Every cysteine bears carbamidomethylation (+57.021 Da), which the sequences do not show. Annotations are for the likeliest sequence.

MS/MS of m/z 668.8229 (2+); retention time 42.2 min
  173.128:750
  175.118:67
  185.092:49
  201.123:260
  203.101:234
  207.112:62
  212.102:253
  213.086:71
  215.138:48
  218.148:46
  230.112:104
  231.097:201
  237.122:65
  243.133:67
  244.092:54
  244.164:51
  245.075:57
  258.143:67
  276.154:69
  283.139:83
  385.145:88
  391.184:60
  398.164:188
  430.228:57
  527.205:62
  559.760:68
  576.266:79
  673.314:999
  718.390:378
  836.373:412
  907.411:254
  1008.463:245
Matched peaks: 276.154 [y2], 391.184 [y3], 576.266 [y5], 673.314 [y6], 836.373 [y7], 907.411 [y8], 1008.463 [y9], 201.123 [b2], 430.228 [b4], 258.143 [y2-H2O], 559.760 [y10-H2O++], 173.128 [a2], 212.102 [internal PN], 230.112 [internal QT], 245.075 [internal DE], 283.139 [internal PNA], 398.164 [internal PNAD], 527.205 [internal PNADE]
Peptide candidates:
  SIQTAYPNADEK | 0.99
Formula: C57H89N15O22 | Theoretical neutral mass: 1335.6307 Da | Intensity explained: 73% | Bonds covered: 8 of 11 | Neutral mass: 1335.631 Da | Specificity: one end was not made by the enzyme | Order not shown by the fragments: S1-I2, N8-A9, E11-K12

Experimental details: Protein digestion was performed with trypsin. MS instrument: Q Exactive.